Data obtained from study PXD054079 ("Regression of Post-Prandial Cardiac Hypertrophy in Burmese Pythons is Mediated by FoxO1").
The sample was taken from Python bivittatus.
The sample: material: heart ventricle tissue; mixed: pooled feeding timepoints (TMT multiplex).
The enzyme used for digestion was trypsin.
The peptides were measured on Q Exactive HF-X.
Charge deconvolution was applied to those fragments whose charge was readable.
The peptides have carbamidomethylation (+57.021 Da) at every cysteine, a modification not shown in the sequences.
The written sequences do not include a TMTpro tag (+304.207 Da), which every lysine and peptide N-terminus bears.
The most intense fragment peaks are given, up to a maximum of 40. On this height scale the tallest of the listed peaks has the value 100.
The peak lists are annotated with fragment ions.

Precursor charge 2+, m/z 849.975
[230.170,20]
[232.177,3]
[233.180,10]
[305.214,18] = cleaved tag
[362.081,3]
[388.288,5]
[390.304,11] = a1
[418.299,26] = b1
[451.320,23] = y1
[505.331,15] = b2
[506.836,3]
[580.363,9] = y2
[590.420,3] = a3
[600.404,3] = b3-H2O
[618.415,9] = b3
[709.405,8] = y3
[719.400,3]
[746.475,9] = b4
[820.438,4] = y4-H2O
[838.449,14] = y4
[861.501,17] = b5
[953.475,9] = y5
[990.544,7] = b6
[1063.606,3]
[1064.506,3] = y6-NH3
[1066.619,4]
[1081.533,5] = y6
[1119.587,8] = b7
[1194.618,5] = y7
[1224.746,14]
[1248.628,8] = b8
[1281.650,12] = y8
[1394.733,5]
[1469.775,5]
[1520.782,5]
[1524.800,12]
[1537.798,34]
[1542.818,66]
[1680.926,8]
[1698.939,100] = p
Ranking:
1. LSLQDEEEK (prob. 99%)
Theoretical neutral mass: 1697.9333 Da
Protein: Xin actin-binding repeat-containing protein 1-like (LOC103065898, A0A9F5MTW9)
Organism: Python bivittatus
Observed mass: 1697.935 Da